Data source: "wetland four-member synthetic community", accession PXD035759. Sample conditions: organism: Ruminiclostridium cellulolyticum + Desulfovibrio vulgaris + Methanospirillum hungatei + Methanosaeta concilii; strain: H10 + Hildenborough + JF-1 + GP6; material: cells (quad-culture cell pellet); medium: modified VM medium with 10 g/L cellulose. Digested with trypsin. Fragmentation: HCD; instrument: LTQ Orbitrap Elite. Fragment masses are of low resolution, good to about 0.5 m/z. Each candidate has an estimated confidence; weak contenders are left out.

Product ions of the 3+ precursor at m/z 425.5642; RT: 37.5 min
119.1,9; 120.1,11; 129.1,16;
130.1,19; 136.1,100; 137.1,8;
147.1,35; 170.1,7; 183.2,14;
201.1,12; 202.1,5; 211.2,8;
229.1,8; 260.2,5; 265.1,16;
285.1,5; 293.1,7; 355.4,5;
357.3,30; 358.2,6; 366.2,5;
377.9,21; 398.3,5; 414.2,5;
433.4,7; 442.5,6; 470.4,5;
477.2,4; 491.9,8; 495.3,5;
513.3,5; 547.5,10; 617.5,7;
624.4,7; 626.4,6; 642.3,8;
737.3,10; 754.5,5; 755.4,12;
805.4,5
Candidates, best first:
1. YEVEHFIPIK (99%)
Mods: none
Molecular formula: C62H91N13O16
Mass error: +0.1 ppm
Matched intensity: 66%
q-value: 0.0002
Source protein: Knr4/Smi1-like domain-containing protein (Ccel_1495, B8I222)
Protein positions: 61-70
Precursor neutral mass: 1273.671 Da
What each peak is:
mz,ion
120.1,imm F
129.1,y1-H2O
130.1,y1-NH3
136.1,imm Y
147.1,y1
260.2,y2
265.1,a2
293.1,b2
357.3,y3
358.2,y3 iso1
377.9,y6^2
442.5,y7^2
470.4,y4
491.9,y8^2
547.5,y9-H2O^2
617.5,y5
754.5,y6
805.4,b6